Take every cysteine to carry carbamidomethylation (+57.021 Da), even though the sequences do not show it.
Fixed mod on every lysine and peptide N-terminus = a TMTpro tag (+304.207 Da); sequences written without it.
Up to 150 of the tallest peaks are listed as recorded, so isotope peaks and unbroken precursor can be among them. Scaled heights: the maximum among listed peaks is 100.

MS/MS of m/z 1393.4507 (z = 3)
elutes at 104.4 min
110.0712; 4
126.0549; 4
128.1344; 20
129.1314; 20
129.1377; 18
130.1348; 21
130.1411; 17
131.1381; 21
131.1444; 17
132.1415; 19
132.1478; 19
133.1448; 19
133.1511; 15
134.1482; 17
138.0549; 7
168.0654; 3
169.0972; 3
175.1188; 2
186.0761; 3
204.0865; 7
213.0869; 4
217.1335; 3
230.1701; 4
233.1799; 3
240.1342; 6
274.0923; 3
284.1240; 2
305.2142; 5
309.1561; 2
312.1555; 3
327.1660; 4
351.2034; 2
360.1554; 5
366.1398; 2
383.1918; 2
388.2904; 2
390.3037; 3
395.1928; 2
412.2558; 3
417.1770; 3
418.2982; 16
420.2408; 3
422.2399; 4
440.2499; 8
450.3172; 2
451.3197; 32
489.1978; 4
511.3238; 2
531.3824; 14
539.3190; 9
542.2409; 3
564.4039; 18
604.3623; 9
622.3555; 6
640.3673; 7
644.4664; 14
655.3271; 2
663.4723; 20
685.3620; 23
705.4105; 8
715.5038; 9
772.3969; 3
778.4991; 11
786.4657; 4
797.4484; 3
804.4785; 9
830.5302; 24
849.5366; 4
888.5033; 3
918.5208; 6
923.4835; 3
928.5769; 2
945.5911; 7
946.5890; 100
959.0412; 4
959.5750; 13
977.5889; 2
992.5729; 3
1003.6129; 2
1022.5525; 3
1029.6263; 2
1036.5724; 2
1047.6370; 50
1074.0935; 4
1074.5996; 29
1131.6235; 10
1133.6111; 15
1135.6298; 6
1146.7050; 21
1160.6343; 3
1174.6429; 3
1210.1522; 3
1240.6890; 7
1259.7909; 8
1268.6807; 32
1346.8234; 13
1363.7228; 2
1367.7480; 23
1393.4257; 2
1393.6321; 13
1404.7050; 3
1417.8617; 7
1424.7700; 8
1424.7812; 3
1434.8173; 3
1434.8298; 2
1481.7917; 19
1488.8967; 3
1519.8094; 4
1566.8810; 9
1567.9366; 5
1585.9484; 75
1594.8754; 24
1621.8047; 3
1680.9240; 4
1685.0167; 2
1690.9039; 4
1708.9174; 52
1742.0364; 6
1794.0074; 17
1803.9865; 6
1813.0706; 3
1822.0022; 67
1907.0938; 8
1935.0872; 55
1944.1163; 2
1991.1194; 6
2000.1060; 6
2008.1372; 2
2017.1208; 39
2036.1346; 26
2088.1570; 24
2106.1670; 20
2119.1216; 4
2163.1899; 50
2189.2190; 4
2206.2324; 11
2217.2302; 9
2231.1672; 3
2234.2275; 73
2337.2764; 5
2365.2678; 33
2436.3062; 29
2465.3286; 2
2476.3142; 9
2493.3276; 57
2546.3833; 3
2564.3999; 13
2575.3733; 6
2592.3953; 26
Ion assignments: 451.3197 (y1); 564.4039 (y2); 663.4723 (y3); 778.4991 (y4); 849.5366 (y5); 946.5890 (y6); 1047.6370 (y7); 1146.7050 (y8); 1259.7909 (y9); 1346.8234 (y10); 1417.8617 (y11); 1488.8967 (y12); 1585.9484 (y13); 1685.0167 (y14); 1742.0364 (y15); 1813.0706 (y16); 1944.1163 (y17); 418.2982 (b1); 531.3824 (b2); 644.4664 (b3); 715.5038 (b4); 830.5302 (b5); 959.5750 (b6); 1074.5996 (b7); 1131.6235 (b8); 1268.6807 (b9); 1367.7480 (b10); 1424.7700 (b11); 1481.7917 (b12); 1594.8754 (b13); 1708.9174 (b14); 1822.0022 (b15); 1935.0872 (b16); 2036.1346 (b17); 928.5769 (y6-H2O); 1029.6263 (y7-H2O); 1567.9366 (y13-H2O); 1690.9039 (b14-H2O); 1803.9865 (b15-H2O); 959.0412 (b16-H2O 2+); 1074.0935 (b19-NH3 2+); 2217.2302 (b20-H2O); 1174.6429 (b21-H2O 2+); 1210.1522 (b22-H2O 2+); 2476.3142 (b23-H2O); 2575.3733 (b24-H2O); 390.3037 (a1); 1240.6890 (a9); 1566.8810 (a13); 1680.9240 (a14); 1794.0074 (a15); 1907.0938 (a16); 2008.1372 (a17); 169.0972 (int PA); 240.1342 (int PAA); 284.1240 (int PAD); 327.1660 (int PAAS); 383.1918 (int PADV); 440.2499 (int PAASL); 539.3190 (int PAASLV); 110.0712 (imm H); 305.2142 (cleaved tag); 128.1344 (tag reporter); 129.1314 (tag reporter); 129.1377 (tag reporter); 130.1348 (tag reporter); 130.1411 (tag reporter); 131.1381 (tag reporter); 131.1444 (tag reporter); 132.1415 (tag reporter); 132.1478 (tag reporter); 133.1448 (tag reporter); 133.1511 (tag reporter); 134.1482 (tag reporter)
Suggested sequence: LLLADEN[+0.9840]GHVGGINLLTAGAMAGVPAASLVTPADVIK
Estimated probability: 99%
Formula: C174[13C]14H315N43[15N]4O56S
Theoretical neutral mass: 4177.3318 Da
Precursor error: -0.4 ppm
Cleavages seen: 34 of 36
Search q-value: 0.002
Source protein: Electrogenic aspartate/glutamate antiporter SLC25A12, mitochondrial (Slc25a12, F1LX07)
Protein positions: 506-542
Taxon: Rattus norvegicus
Observed mass: 4177.330 Da
Stretches of unproven order: A18-A20

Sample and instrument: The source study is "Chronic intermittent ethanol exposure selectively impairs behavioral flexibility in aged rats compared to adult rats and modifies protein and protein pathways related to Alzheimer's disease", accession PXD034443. The material is from Rattus norvegicus. Sample conditions: material: hippocampus; time: aged (70 weeks old at start); tmt mix: ethanol gavage and water gavage rats; fraction: 12. Protease: trypsin. What were the spectra measured on? Q Exactive HF.